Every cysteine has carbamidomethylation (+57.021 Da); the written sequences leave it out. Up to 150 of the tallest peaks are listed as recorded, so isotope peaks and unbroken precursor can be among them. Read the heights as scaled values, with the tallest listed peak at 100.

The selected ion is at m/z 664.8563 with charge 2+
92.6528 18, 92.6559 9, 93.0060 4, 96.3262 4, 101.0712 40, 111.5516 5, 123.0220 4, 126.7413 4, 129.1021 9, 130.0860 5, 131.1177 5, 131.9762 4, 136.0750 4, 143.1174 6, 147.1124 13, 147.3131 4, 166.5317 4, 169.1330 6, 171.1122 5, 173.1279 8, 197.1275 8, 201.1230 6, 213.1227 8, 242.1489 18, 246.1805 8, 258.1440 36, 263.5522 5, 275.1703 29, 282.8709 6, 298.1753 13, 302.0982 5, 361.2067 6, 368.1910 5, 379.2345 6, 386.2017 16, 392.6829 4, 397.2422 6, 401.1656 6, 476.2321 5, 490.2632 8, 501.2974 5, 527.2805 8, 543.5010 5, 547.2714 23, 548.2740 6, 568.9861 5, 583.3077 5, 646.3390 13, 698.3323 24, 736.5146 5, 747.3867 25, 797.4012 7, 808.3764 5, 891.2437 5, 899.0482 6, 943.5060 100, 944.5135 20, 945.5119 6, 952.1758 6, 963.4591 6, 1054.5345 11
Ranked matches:
1. SGLQPVTVADDVK, 0.99
Calculated mass: 1327.6983 Da; Mass error: -0.2 ppm; Bonds covered: 9 of 12; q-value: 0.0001; Protein match: Regulator of chromosome condensation 2 (RCC2, A0A671VEK8); Protein positions: 62-74; Residues whose order the peaks leave open: S1-L3, P5-V6
Labelled peaks:
- immonium Q, 101.07
- y1-18, 129.10
- y1-17, 130.09
- int(GL-28), 143.12
- y1, 147.11
- int(PV-28), 169.13
- int(GL), 171.11
- int(VT-28), 173.13
- int(PV), 197.13
- int(VT), 201.12
- int(LQ), 242.15
- y2, 246.18
- b3, 258.14
- int(PVT), 298.18
- int(ADD), 302.10
- y3, 361.21
- b4-18, 368.19
- b4, 386.20
- int(PVTV), 397.24
- int(VADD), 401.17
- y4, 476.23
- y10-18^2, 527.28
- y5, 547.27
- y5+i, 548.27
- int(PVTVAD), 583.31
- y6, 646.34
- y7, 747.39
- y9, 943.51
- y9+i, 944.51
- y9+2i, 945.51
- y10-17, 1054.53

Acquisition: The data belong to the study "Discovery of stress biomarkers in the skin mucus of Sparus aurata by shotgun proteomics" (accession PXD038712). The material is from Sparus aurata. The sample: material: skin mucus; treatment: hypoxia. Protease for the digest: trypsin. These spectra were measured on Q Exactive.